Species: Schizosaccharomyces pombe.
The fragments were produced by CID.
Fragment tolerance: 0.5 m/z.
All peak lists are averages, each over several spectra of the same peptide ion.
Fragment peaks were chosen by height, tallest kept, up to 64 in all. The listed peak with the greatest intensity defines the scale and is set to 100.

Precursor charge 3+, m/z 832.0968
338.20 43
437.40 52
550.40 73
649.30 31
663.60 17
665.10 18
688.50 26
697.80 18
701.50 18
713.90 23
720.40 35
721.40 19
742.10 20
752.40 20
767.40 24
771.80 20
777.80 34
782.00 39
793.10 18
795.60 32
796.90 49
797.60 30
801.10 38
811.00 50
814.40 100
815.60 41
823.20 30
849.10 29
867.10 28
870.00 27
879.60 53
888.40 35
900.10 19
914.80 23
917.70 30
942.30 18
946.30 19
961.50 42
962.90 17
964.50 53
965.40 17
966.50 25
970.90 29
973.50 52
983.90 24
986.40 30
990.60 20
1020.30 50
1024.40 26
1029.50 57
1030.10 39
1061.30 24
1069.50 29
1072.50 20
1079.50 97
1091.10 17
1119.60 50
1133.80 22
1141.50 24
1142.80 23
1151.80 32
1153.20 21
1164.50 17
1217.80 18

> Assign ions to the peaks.
338.20 (y2+), 437.40 (y3+), 550.40 (y4+), 649.30 (y5+), 688.50 (b13++), 720.40 (y6+), 721.40 (y6+ isotope), 767.40 (b15++), 888.40 (b17++), 917.70 (y17++), 942.30 (b9+), 961.50 (y8+), 1029.50 (b20++), 1079.50 (b21++), 1119.60 (y10+)

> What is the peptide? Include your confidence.
STHTSFPALQM[Oxidation]SASALQAVLVYR
Match probability: 99%

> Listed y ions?
y2, y3, y4, y5, y6, y8, y10 and y17.

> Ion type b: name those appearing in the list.
b9, b13, b15, b17, b20 and b21.

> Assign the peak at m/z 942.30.
The ion b9+ gives the peak at m/z 942.30; it corresponds to the first 9 residues (STHTSFPAL), charge 1+.